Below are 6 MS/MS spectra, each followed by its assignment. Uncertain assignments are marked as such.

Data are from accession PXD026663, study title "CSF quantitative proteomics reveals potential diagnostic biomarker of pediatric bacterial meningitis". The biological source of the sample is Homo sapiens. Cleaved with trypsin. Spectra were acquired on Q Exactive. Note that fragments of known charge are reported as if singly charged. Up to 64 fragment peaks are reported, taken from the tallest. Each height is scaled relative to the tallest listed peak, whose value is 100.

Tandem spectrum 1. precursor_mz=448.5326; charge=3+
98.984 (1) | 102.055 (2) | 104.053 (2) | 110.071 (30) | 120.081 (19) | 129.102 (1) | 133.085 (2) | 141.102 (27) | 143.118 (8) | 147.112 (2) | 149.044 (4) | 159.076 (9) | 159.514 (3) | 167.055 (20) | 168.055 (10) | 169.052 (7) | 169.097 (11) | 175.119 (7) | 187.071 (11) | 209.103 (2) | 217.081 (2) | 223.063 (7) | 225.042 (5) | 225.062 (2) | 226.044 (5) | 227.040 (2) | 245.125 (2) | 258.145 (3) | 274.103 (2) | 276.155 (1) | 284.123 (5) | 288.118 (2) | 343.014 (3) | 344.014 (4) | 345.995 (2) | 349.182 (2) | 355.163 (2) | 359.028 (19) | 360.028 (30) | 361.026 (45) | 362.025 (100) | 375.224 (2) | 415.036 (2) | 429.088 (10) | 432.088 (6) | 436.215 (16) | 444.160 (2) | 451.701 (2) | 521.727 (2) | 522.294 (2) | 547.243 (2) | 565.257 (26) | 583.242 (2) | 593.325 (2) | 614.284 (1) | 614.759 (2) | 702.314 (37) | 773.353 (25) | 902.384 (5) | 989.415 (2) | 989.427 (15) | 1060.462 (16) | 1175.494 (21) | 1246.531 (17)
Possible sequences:
* PADASEAHESSSR (99%)
Source protein: Secretogranin-1 (CHGB, P05060); Observed mass: 1342.576 Da; Residues the ladder does not order: none
Explained peaks:
98.984 (1) [?] | 102.055 (2) [immonium E] | 104.053 (2) [?] | 110.071 (30) [immonium H] | 120.081 (19) [?] | 129.102 (1) [?] | 133.085 (2) [?] | 141.102 (27) [a2+] | 143.118 (8) [?] | 147.112 (2) [?] | 149.044 (4) [?] | 159.076 (9) [internal AS] | 159.514 (3) [?] | 167.055 (20) [?] | 168.055 (10) [?] | 169.052 (7) [?] | 169.097 (11) [b2+] | 175.119 (7) [y1+] | 187.071 (11) [internal AD] | 209.103 (2) [internal AH] | 217.081 (2) [internal SE] | 223.063 (7) [?] | 225.042 (5) [?] | 225.062 (2) [?] | 226.044 (5) [?] | 227.040 (2) [?] | 245.125 (2) [y2-NH3+] | 258.145 (3) [?] | 274.103 (2) [internal DAS] | 276.155 (1) [?] | 284.123 (5) [b3+] | 288.118 (2) [internal ASE] | 343.014 (3) [?] | 344.014 (4) [?] | 345.995 (2) [?] | 349.182 (2) [y3+] | 355.163 (2) [b4+] | 359.028 (19) [?] | 360.028 (30) [?] | 361.026 (45) [?] | 362.025 (100) [?] | 375.224 (2) [?] | 415.036 (2) [?] | 429.088 (10) [?] | 432.088 (6) [?] | 436.215 (16) [y4+] | 444.160 (2) [?] | 451.701 (2) [y8++] | 521.727 (2) [y10-H2O++] | 522.294 (2) [?] | 547.243 (2) [y5-H2O+] | 565.257 (26) [y5+] | 583.242 (2) [?] | 593.325 (2) [?] | 614.284 (1) [?] | 614.759 (2) [y12-H2O++] | 702.314 (37) [y6+] | 773.353 (25) [y7+] | 902.384 (5) [?] | 989.415 (2) [?] | 989.427 (15) [y9+] | 1060.462 (16) [y10+] | 1175.494 (21) [y11+] | 1246.531 (17) [y12+]

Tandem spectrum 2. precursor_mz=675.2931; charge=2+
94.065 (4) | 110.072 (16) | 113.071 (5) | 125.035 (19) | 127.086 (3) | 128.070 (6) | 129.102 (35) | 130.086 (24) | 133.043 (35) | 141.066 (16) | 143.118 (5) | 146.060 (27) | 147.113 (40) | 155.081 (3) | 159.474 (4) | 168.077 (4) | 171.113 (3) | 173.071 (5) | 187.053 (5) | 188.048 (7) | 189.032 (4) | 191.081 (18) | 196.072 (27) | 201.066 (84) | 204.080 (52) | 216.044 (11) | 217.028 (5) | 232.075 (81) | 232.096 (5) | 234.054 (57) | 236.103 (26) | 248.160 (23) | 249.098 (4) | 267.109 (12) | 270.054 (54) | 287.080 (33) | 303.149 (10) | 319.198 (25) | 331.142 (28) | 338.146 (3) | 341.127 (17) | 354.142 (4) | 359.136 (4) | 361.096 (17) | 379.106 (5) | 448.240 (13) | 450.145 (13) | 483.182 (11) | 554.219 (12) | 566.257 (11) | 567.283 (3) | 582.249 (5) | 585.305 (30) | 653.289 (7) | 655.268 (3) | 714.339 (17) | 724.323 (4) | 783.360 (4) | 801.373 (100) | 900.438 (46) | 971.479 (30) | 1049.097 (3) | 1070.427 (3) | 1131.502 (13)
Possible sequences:
* W(+31.99)C(+57.02)AVSEHEATK (90%)
Source protein: Serotransferrin (TF, P02787); Observed mass: 1348.572 Da; Residues the ladder does not order: none
Explained peaks:
94.065 (4) [?] | 110.072 (16) [immonium H] | 113.071 (5) [?] | 125.035 (19) [?] | 127.086 (3) [?] | 128.070 (6) [?] | 129.102 (35) [y1-H2O+] | 130.086 (24) [y1-NH3+] | 133.043 (35) [immonium C(cam)] | 141.066 (16) [?] | 143.118 (5) [?] | 146.060 (27) [?] | 147.113 (40) [y1+] | 155.081 (3) [?] | 159.474 (4) [?] | 168.077 (4) [?] | 171.113 (3) [?] | 173.071 (5) [?] | 187.053 (5) [?] | 188.048 (7) [?] | 189.032 (4) [?] | 191.081 (18) [a1+] | 196.072 (27) [?] | 201.066 (84) [?] | 204.080 (52) [?] | 216.044 (11) [?] | 217.028 (5) [?] | 232.075 (81) [?] | 232.096 (5) [?] | 234.054 (57) [?] | 236.103 (26) [?] | 248.160 (23) [y2+] | 249.098 (4) [?] | 267.109 (12) [?] | 270.054 (54) [?] | 287.080 (33) [?] | 303.149 (10) [?] | 319.198 (25) [y3+] | 331.142 (28) [internal C(+57.02)AV] | 338.146 (3) [internal HEA] | 341.127 (17) [?] | 354.142 (4) [internal SEH] | 359.136 (4) [?] | 361.096 (17) [b2-H2O+] | 379.106 (5) [b2+] | 448.240 (13) [y4+] | 450.145 (13) [b3+] | 483.182 (11) [internal SEHE] | 554.219 (12) [?] | 566.257 (11) [y10++] | 567.283 (3) [y5-H2O+] | 582.249 (5) [?] | 585.305 (30) [y5+] | 653.289 (7) [?] | 655.268 (3) [?] | 714.339 (17) [y6+] | 724.323 (4) [?] | 783.360 (4) [y7-H2O+] | 801.373 (100) [y7+] | 900.438 (46) [y8+] | 971.479 (30) [y9+] | 1049.097 (3) [?] | 1070.427 (3) [?] | 1131.502 (13) [y10+]

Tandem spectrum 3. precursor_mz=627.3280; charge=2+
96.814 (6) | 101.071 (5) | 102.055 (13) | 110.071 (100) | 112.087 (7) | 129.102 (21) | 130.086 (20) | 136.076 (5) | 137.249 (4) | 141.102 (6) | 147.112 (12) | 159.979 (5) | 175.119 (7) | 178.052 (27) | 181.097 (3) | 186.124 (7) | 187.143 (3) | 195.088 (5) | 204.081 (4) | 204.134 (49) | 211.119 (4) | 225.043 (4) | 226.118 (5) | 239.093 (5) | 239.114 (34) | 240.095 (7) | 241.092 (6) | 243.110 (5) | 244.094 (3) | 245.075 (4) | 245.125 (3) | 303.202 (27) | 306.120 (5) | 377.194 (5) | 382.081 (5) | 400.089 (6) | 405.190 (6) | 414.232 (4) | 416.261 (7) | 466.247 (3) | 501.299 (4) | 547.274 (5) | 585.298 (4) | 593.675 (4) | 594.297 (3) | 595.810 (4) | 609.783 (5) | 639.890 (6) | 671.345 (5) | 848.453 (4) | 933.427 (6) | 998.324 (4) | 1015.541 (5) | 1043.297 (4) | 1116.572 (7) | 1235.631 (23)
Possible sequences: unassigned
Observed mass: 1252.641 Da

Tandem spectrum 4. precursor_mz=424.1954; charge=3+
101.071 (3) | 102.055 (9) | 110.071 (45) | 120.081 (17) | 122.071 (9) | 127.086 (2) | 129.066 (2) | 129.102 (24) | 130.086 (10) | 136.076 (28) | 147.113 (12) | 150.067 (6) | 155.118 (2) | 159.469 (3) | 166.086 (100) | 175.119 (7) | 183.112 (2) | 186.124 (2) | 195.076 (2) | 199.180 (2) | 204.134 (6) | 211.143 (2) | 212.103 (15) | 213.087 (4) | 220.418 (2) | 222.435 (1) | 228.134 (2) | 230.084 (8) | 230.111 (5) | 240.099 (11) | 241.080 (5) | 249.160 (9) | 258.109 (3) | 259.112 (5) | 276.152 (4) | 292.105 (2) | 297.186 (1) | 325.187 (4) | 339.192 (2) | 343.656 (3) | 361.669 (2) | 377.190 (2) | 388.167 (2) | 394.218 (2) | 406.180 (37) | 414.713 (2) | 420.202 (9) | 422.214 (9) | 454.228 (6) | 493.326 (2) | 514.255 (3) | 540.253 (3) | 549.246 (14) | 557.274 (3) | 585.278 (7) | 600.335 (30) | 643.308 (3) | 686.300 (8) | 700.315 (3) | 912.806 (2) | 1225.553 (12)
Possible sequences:
* (+57.02)-HGGLYHENMR (35%)
* H(+57.02)GGLYHENMR (25%)
Observed mass: 1269.564 Da
Explained peaks (first sequence):
101.071 (3) [?] | 102.055 (9) [immonium E] | 110.071 (45) [immonium H] | 120.081 (17) [?] | 122.071 (9) [?] | 127.086 (2) [?] | 129.066 (2) [?] | 129.102 (24) [?] | 130.086 (10) [?] | 136.076 (28) [immonium Y] | 147.113 (12) [?] | 150.067 (6) [?] | 155.118 (2) [?] | 159.469 (3) [?] | 166.086 (100) [?] | 175.119 (7) [y1+] | 183.112 (2) [?] | 186.124 (2) [?] | 195.076 (2) [?] | 199.180 (2) [?] | 204.134 (6) [?] | 211.143 (2) [?] | 212.103 (15) [?] | 213.087 (4) [?] | 220.418 (2) [?] | 222.435 (1) [?] | 228.134 (2) [internal GGL] | 230.084 (8) [?] | 230.111 (5) [?] | 240.099 (11) [?] | 241.080 (5) [?] | 249.160 (9) [?] | 258.109 (3) [?] | 259.112 (5) [?] | 276.152 (4) [?] | 292.105 (2) [?] | 297.186 (1) [?] | 325.187 (4) [?] | 339.192 (2) [?] | 343.656 (3) [y5++] | 361.669 (2) [b6++] | 377.190 (2) [?] | 388.167 (2) [?] | 394.218 (2) [a4+] | 406.180 (37) [?] | 414.713 (2) [?] | 420.202 (9) [y3+] | 422.214 (9) [b4+] | 454.228 (6) [?] | 493.326 (2) [?] | 514.255 (3) [?] | 540.253 (3) [?] | 549.246 (14) [y4+] | 557.274 (3) [?] | 585.278 (7) [b5+] | 600.335 (30) [?] | 643.308 (3) [?] | 686.300 (8) [y5+] | 700.315 (3) [?] | 912.806 (2) [?] | 1225.553 (12) [?]

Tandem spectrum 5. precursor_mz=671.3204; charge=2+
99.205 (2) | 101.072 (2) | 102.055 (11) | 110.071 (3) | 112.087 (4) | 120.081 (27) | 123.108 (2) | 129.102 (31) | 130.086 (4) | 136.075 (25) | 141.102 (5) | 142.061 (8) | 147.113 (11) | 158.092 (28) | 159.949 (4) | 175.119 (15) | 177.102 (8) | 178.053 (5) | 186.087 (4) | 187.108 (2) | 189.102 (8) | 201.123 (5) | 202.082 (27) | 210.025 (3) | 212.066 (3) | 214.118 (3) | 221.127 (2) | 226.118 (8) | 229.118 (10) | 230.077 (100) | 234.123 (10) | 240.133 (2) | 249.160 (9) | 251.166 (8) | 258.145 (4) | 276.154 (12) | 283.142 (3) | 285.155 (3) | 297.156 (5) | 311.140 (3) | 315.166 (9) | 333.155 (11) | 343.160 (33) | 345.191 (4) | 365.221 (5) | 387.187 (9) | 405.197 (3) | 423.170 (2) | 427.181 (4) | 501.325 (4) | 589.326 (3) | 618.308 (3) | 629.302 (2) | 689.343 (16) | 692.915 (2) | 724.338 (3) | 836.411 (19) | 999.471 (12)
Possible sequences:
* (+57.02)-GDLYFANVEEK (65%)
* GD(+57.02)LYFANVEEK (10%)
Observed mass: 1340.626 Da
Explained peaks (first sequence):
99.205 (2) [?] | 101.072 (2) [?] | 102.055 (11) [immonium E] | 110.071 (3) [?] | 112.087 (4) [?] | 120.081 (27) [immonium F] | 123.108 (2) [?] | 129.102 (31) [y1-H2O+] | 130.086 (4) [y1-NH3+] | 136.075 (25) [immonium Y] | 141.102 (5) [?] | 142.061 (8) [?] | 147.113 (11) [y1+] | 158.092 (28) [internal AN-CO] | 159.949 (4) [?] | 175.119 (15) [?] | 177.102 (8) [?] | 178.053 (5) [?] | 186.087 (4) [internal AN] | 187.108 (2) [?] | 189.102 (8) [?] | 201.123 (5) [internal DL-CO] | 202.082 (27) [a2+] | 210.025 (3) [?] | 212.066 (3) [b2-H2O+] | 214.118 (3) [internal NV] | 221.127 (2) [?] | 226.118 (8) [?] | 229.118 (10) [internal DL] | 230.077 (100) [b2+] | 234.123 (10) [?] | 240.133 (2) [?] | 249.160 (9) [?] | 251.166 (8) [?] | 258.145 (4) [y2-H2O+] | 276.154 (12) [y2+] | 283.142 (3) [internal YF-CO] | 285.155 (3) [internal ANV] | 297.156 (5) [?] | 311.140 (3) [internal YF] | 315.166 (9) [a3+] | 333.155 (11) [internal FAN] | 343.160 (33) [b3+] | 345.191 (4) [?] | 365.221 (5) [?] | 387.187 (9) [y3-H2O+] | 405.197 (3) [y3+] | 423.170 (2) [?] | 427.181 (4) [?] | 501.325 (4) [?] | 589.326 (3) [?] | 618.308 (3) [y5+] | 629.302 (2) [?] | 689.343 (16) [y6+] | 692.915 (2) [?] | 724.338 (3) [?] | 836.411 (19) [y7+] | 999.471 (12) [y8+]

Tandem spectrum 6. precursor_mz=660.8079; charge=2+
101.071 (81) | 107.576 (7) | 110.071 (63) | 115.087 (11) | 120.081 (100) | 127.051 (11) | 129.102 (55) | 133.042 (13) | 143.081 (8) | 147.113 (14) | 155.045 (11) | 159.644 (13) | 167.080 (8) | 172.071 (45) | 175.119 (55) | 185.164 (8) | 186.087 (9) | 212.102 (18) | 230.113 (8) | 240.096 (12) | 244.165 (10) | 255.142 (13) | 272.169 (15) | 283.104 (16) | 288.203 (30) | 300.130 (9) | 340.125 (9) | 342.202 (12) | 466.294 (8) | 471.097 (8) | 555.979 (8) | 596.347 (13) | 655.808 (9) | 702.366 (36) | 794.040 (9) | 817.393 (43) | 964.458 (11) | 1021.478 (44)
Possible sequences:
* GNQGFN(+0.98)NNWLR (98%)
Source protein: Cartilage acidic protein 1 (CRTAC1, Q9NQ79); Observed mass: 1319.601 Da; Residues the ladder does not order: G1-N2, N7-W9
Explained peaks:
101.071 (81) [immonium Q] | 107.576 (7) [?] | 110.071 (63) [?] | 115.087 (11) [?] | 120.081 (100) [immonium F] | 127.051 (11) [?] | 129.102 (55) [?] | 133.042 (13) [?] | 143.081 (8) [?] | 147.113 (14) [?] | 155.045 (11) [b2-NH3+] | 159.644 (13) [?] | 167.080 (8) [?] | 172.071 (45) [b2+] | 175.119 (55) [y1+] | 185.164 (8) [?] | 186.087 (9) [internal QG] | 212.102 (18) [?] | 230.113 (8) [?] | 240.096 (12) [?] | 244.165 (10) [?] | 255.142 (13) [?] | 272.169 (15) [?] | 283.104 (16) [b3-NH3+] | 288.203 (30) [y2+] | 300.130 (9) [b3+] | 340.125 (9) [b4-NH3+] | 342.202 (12) [?] | 466.294 (8) [?] | 471.097 (8) [?] | 555.979 (8) [?] | 596.347 (13) [?] | 655.808 (9) [?] | 702.366 (36) [y5+] | 794.040 (9) [?] | 817.393 (43) [y6+] | 964.458 (11) [y7+] | 1021.478 (44) [y8+]